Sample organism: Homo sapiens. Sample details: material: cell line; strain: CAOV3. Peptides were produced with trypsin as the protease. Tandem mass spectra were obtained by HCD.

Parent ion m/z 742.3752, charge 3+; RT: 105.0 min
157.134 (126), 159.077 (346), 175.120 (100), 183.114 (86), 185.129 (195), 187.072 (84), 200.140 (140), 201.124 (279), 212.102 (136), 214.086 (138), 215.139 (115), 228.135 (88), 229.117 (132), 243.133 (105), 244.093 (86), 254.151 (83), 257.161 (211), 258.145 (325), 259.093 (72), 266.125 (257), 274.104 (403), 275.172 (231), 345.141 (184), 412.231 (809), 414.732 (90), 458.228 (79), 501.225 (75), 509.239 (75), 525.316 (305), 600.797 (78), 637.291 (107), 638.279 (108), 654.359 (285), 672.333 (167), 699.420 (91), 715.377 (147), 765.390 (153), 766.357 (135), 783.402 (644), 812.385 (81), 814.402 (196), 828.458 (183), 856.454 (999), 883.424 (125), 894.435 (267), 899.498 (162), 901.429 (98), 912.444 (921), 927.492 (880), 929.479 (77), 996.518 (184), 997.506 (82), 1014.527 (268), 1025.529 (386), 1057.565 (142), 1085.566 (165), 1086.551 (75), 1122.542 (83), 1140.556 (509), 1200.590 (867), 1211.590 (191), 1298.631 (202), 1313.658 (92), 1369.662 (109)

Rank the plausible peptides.
LADRESALASADLEEEIHQK [99%]

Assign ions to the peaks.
{"275.172": "y2+", "412.231": "y3+", "525.316": "y4+", "654.359": "y5+", "783.402": "y6+", "912.444": "y7+", "1025.529": "y8+", "1140.556": "y9+", "1211.590": "y10+", "1298.631": "y11+", "1369.662": "y12+", "185.129": "b2+", "672.333": "b6+", "856.454": "b8+", "927.492": "b9+", "1014.527": "b10+", "1085.566": "b11+", "1200.590": "b12+", "600.797": "b12++", "257.161": "y2-H2O+", "258.145": "y2-NH3+", "765.390": "y6-H2O+", "894.435": "y7-H2O+", "1122.542": "y9-H2O+", "996.518": "b10-H2O+", "997.506": "b10-NH3+", "157.134": "a2+", "828.458": "a8+", "899.498": "a9+", "1057.565": "a11+", "159.077": "int. SA", "187.072": "int. AD", "201.124": "int. DL-CO", "215.139": "int. LE-CO", "229.117": "int. DL", "243.133": "int. LE", "259.093": "int. EE", "266.125": "int. HQ", "274.104": "int. SAD", "345.141": "int. ASAD", "509.239": "int. EEIH"}